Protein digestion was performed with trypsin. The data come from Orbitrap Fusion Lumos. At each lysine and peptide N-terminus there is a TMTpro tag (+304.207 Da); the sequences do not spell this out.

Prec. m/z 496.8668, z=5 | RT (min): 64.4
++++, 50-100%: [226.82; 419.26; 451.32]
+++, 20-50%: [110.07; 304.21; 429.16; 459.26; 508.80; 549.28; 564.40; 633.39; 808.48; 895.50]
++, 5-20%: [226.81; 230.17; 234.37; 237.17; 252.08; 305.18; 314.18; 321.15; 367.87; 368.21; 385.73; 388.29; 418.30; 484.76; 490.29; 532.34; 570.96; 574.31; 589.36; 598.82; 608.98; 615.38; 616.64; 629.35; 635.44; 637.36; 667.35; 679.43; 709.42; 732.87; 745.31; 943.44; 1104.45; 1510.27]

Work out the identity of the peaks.
b(1) = 419.26; y(2)²⁺ = 304.21; imm. H = 110.07; b(5)²⁺ = 459.26; b(6)²⁺ = 508.80; y(6)²⁺ = 549.28; b(3) = 633.39; y(8)²⁺ = 667.35; b(4)²⁺ = 385.73; y(5)²⁺ = 484.76; y(7)²⁺ = 598.82; y(9)²⁺ = 732.87; b(2) = 532.34; y(12)³⁺ = 616.64; b(7)²⁺ = 574.31; y(11)³⁺ = 570.96; b(3)-H2O = 615.38

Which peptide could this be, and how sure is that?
{"NITHFVMHVEMDDKR": 0.99}

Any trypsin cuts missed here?
The sequence shows 1: after K14.